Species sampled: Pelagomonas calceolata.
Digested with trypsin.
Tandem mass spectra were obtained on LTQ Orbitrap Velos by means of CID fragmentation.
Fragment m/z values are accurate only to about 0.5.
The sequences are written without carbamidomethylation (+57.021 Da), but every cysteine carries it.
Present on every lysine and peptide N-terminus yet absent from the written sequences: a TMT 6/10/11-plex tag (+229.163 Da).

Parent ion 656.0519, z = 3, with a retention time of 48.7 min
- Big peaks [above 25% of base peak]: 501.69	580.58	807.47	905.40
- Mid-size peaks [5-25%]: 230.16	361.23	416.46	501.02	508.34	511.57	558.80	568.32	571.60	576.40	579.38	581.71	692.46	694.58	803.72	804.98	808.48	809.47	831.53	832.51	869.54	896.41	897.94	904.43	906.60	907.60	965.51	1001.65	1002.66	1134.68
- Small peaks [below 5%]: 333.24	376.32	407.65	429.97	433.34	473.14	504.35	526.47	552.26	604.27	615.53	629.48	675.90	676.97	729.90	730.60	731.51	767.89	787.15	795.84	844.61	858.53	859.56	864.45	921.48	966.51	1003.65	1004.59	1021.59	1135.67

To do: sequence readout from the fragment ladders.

The precursor, m/z 656.0519 with charge state 3+, has neutral mass 1965.134 Da.

We read the y series from the C-terminus, starting from water plus a proton (19.018):
y1 376.32: +357.30 = K(+229.16)
y2 433.34: +57.02 = G
y? 1001.65: +568.31 = a gap, left open
What remains between the final y ion and the whole peptide (MH+)? 964.49 = a gap, left open

Reading from the N-terminal end, the b series starts at a proton (1.007):
b1 361.23: +360.22 = M with the terminal +229.16
b2 508.34: +147.11 = F
b3 579.38: +71.04 = A
b4 692.46: +113.08 = L/I
b5 807.47: +115.01 = D
b6 864.45: +56.98 = G
b7 965.51: +101.06 = T

From these steps alone: MFALDGT[568.31]GK. Read L as L or I.

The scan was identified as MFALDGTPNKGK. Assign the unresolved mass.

568.31: PNK[TMT6plex], 568.354 by calculation
Peptide mass: 1965.133 Da (calculated).

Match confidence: 99%
Fragment matches: 376.32 y1; 433.34 y2; 1001.65 y5; 501.69 y5 2+; 580.58 y7 2+; 694.58 y9 2+; 729.90 y10 2+; 803.72 y11 2+; 361.23 b1; 508.34 b2; 579.38 b3; 692.46 b4; 807.47 b5; 864.45 b6; 965.51 b7; 571.60 y7-H2O 2+; 333.24 a1; 808.48 b5 isotope; 966.51 b7 isotope